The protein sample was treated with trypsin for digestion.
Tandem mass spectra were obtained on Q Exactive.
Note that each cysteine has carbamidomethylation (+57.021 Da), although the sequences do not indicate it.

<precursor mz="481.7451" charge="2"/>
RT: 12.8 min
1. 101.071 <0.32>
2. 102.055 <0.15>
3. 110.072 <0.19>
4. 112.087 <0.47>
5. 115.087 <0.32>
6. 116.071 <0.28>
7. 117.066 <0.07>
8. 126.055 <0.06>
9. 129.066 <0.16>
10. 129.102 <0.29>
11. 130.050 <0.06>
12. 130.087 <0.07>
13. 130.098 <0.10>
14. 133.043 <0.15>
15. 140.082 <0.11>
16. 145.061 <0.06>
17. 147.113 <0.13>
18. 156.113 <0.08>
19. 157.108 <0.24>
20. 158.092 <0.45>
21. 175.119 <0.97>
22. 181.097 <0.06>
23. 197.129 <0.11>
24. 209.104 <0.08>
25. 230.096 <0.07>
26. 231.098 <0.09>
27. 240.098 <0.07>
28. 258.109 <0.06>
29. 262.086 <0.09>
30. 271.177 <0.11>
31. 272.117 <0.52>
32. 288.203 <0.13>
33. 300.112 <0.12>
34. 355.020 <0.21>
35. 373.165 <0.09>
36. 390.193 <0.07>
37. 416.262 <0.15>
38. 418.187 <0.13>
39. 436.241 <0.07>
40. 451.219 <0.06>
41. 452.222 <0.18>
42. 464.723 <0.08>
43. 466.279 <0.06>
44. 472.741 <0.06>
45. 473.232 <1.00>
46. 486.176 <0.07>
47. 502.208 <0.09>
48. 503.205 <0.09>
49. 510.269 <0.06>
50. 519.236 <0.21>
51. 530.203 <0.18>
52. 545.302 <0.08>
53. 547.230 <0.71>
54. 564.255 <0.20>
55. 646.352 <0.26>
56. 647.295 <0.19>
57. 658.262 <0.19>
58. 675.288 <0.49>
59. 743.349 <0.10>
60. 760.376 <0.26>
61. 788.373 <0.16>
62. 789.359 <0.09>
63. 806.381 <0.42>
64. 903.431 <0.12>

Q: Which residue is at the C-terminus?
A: It is arginine (R).

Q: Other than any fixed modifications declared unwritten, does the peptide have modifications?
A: Negative.

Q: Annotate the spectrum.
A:
175.119  y_1
288.203  y_2
416.262  y_3
545.302  y_4
646.352  y_5
806.381  y_6
418.187  b_3
547.230  b_4
675.288  b_5
788.373  b_6
157.108  y_1-H2O
158.092  y_1-NH3
271.177  y_2-NH3
789.359  y_6-NH3
300.112  b_2-NH3
530.203  b_4-NH3
658.262  b_5-NH3
390.193  a_3
519.236  a_4
647.295  a_5
760.376  a_6
472.741  prec-H2O++
473.232  prec-NH3++
231.098  int. TE
240.098  int. EQ-H2O
258.109  int. EQ
262.086  int. CT
101.071  immonium Q
102.055  immonium E
112.087  immonium R-NH3
133.043  immonium C(cam)

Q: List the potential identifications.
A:
  RCTEQIR | 0.99

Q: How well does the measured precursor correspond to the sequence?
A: The computed m/z is 481.7455; the error is therefore -0.7 ppm.

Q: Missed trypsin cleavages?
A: Missed sites: 1, after R1.

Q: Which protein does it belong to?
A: Bm3307 (bma-unc-54.1, A0A0H5S2M8), residues 1638 to 1644; the same sequence is also encoded elsewhere (other genes: 3).

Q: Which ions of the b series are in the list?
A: b3, b4, b5 and b6.